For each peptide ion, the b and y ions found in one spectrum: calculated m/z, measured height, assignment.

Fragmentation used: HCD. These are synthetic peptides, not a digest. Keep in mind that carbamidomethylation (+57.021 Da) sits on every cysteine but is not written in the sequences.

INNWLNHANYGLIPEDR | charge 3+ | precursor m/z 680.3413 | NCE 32
• m/z 175.1190 (18) <y1>
• m/z 228.1343 (17) <b2>
• m/z 258.6243 (15) <y4++>
• m/z 290.1459 (17) <y2>
• m/z 315.1663 (2) <y5++>
• m/z 342.1772 (8) <b3>
• m/z 419.1885 (4) <y3>
• m/z 516.2413 (100) <y4>
• m/z 528.2565 (3) <b4>
• m/z 539.2649 (1) <b9++>
• m/z 629.3253 (23) <y5>
• m/z 642.8202 (7) <y11++>
• m/z 649.3073 (2) <b11++>
• m/z 699.8417 (4) <y12++>
• m/z 742.4094 (9) <y6>
• m/z 756.3837 (5) <y13++>
• m/z 799.4308 (27) <y7>
• m/z 849.4233 (4) <y14++>
• m/z 892.4424 (2) <b7>
• m/z 906.4448 (9) <y15++>
• m/z 962.4942 (11) <y8>
• m/z 963.4663 (13) <y16++>
• m/z 963.4796 (13) <b8>
• m/z 1076.5371 (14) <y9>
• m/z 1077.5225 (11) <b9>
• m/z 1147.5742 (11) <y10>
• m/z 1284.6332 (5) <y11>
• m/z 1297.6073 (9) <b11>
• m/z 1398.6760 (6) <y12>
• m/z 1410.6913 (7) <b12>
• m/z 1511.7601 (2) <y13>

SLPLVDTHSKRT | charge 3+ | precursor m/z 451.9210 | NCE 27
• m/z 120.0655 (1) <y1>
• m/z 201.1234 (10) <b2>
• m/z 246.1505 (1) <y4++>
• m/z 276.1666 (1) <y2>
• m/z 298.1761 (1) <b3>
• m/z 314.6799 (1) <y5++>
• m/z 365.2037 (13) <y6++>
• m/z 404.2616 (1) <y3>
• m/z 422.7172 (3) <y7++>
• m/z 472.2514 (23) <y8++>
• m/z 491.2936 (4) <y4>
• m/z 528.7935 (19) <y9++>
• m/z 577.3198 (100) <y10++>
• m/z 628.3525 (2) <y5>
• m/z 633.8619 (1) <y11++>
• m/z 729.4002 (3) <y6>
• m/z 844.4272 (3) <y7>
• m/z 943.4955 (4) <y8>
• m/z 1056.5796 (1) <y9>

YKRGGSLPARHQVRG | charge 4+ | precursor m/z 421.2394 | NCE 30
• m/z 232.1404 (1) <y2>
• m/z 281.6584 (1) <b5++>
• m/z 298.6668 (1) <y5++>
• m/z 307.5106 (16) <y8+++>
• m/z 325.1745 (2) <b6++>
• m/z 331.2088 (1) <y3>
• m/z 345.2053 (1) <y9+++>
• m/z 376.7173 (1) <y6++>
• m/z 381.7165 (6) <b7++>
• m/z 412.2303 (8) <y12+++>
• m/z 412.2359 (8) <y7++>
• m/z 459.2674 (2) <y4>
• m/z 460.7623 (100) <y8++>
• m/z 464.2640 (11) <y13+++>
• m/z 506.9623 (40) <y14+++>
• m/z 517.3043 (3) <y9++>
• m/z 560.8203 (2) <y10++>
• m/z 562.3096 (1) <b5>
• m/z 589.3311 (1) <y11++>
• m/z 596.3263 (4) <y5>
• m/z 617.8418 (1) <y12++>
• m/z 649.3416 (4) <b6>
• m/z 762.4257 (2) <b7>

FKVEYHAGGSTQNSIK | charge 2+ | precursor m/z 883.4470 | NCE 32
• m/z 147.1128 (40) <y1>
• m/z 276.1707 (41) <b2>
• m/z 375.2391 (26) <b3>
• m/z 461.2718 (21) <y4>
• m/z 504.2816 (32) <b4>
• m/z 653.3148 (25) <b12++>
• m/z 745.8654 (27) <y14++>
• m/z 804.4039 (35) <b6>
• m/z 875.4410 (58) <b7>
• m/z 891.4531 (74) <y9>
• m/z 962.4902 (79) <y10>
• m/z 1099.5491 (100) <y11>
• m/z 1262.6124 (35) <y12>

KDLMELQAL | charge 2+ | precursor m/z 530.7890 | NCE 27
• m/z 132.1019 (65) <y1>
• m/z 203.1390 (69) <y2>
• m/z 244.1292 (6) <b2>
• m/z 331.1976 (9) <y3>
• m/z 357.2133 (8) <b3>
• m/z 365.6938 (15) <b6++>
• m/z 429.7231 (27) <b7++>
• m/z 444.2816 (5) <y4>
• m/z 465.2417 (17) <b8++>
• m/z 488.2537 (14) <b4>
• m/z 617.2963 (58) <b5>
• m/z 730.3804 (54) <b6>
• m/z 858.4390 (100) <b7>
• m/z 929.4761 (70) <b8>

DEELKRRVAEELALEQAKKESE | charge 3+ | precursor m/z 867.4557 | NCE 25
• m/z 235.0925 (5) <y2>
• m/z 364.1351 (8) <y3>
• m/z 492.2300 (54) <y4>
• m/z 613.8280 (21) <b10++>
• m/z 620.3250 (9) <y5>
• m/z 678.3493 (26) <b11++>
• m/z 691.3621 (8) <y6>
• m/z 770.4099 (14) <b13++>
• m/z 819.4207 (12) <y7>
• m/z 826.9520 (17) <b14++>
• m/z 891.4733 (40) <b15++>
• m/z 955.5025 (25) <b16++>
• m/z 991.0211 (44) <b17++>
• m/z 1055.0686 (100) <b18++>
• m/z 1119.1161 (14) <b19++>

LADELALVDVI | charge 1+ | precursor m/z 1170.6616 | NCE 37
• m/z 185.1284 (57) <b2>
• m/z 300.1554 (47) <b3>
• m/z 429.1980 (100) <b4>
• m/z 542.2820 (33) <b5>
• m/z 613.3192 (25) <b6>

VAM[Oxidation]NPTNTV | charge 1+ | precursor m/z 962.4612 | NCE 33
• m/z 171.1128 (12) <b2>
• m/z 219.1339 (6) <y2>
• m/z 318.1482 (35) <b3>
• m/z 333.1768 (9) <y3>
• m/z 432.1911 (39) <b4>
• m/z 529.2439 (9) <b5>
• m/z 531.2773 (100) <y5>
• m/z 630.2916 (8) <b6>
• m/z 645.3203 (14) <y6>

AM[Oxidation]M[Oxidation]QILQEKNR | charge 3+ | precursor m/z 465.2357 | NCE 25
• m/z 175.1190 (1) <y1>
• m/z 219.0798 (11) <b2>
• m/z 289.1619 (2) <y2>
• m/z 337.6826 (4) <y5++>
• m/z 366.1152 (1) <b3>
• m/z 394.2247 (11) <y6++>
• m/z 417.2568 (5) <y3>
• m/z 450.7667 (11) <y7++>
• m/z 494.1738 (2) <b4>
• m/z 514.7960 (11) <y8++>
• m/z 546.2994 (9) <y4>
• m/z 588.3137 (100) <y9++>
• m/z 607.2578 (7) <b5>
• m/z 661.8314 (7) <y10++>
• m/z 674.3580 (16) <y5>
• m/z 787.4421 (6) <y6>
• m/z 900.5261 (2) <y7>

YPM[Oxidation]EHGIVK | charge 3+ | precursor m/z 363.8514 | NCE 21
• m/z 147.1128 (6) <y1>
• m/z 246.1812 (4) <y2>
• m/z 261.1234 (1) <b2>
• m/z 277.1765 (1) <y5++>
• m/z 337.6338 (1) <b5++>
• m/z 341.6978 (1) <y6++>
• m/z 359.2653 (1) <y3>
• m/z 366.1445 (1) <b6++>
• m/z 415.2155 (8) <y7++>
• m/z 416.2867 (3) <y4>
• m/z 463.7419 (100) <y8++>
• m/z 472.2207 (1) <b8++>
• m/z 537.2014 (1) <b4>
• m/z 553.3456 (2) <y5>
• m/z 682.3882 (3) <y6>
• m/z 731.2817 (1) <b6>
• m/z 829.4236 (2) <y7>
• m/z 844.3658 (1) <b7>

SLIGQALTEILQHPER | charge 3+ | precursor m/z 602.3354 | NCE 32
• m/z 175.1190 (15) <y1>
• m/z 201.1234 (96) <b2>
• m/z 314.2074 (12) <b3>
• m/z 401.2143 (67) <y3>
• m/z 538.2732 (73) <y4>
• m/z 561.7988 (38) <y9++>
• m/z 618.3408 (33) <y10++>
• m/z 653.8593 (56) <y11++>
• m/z 666.3318 (52) <y5>
• m/z 746.3994 (100) <y13++>
• m/z 779.4158 (62) <y6>
• m/z 802.9414 (42) <y14++>
• m/z 892.4999 (37) <y7>
• m/z 1021.5425 (41) <y8>
• m/z 1122.5902 (54) <y9>
• m/z 1306.7114 (35) <y11>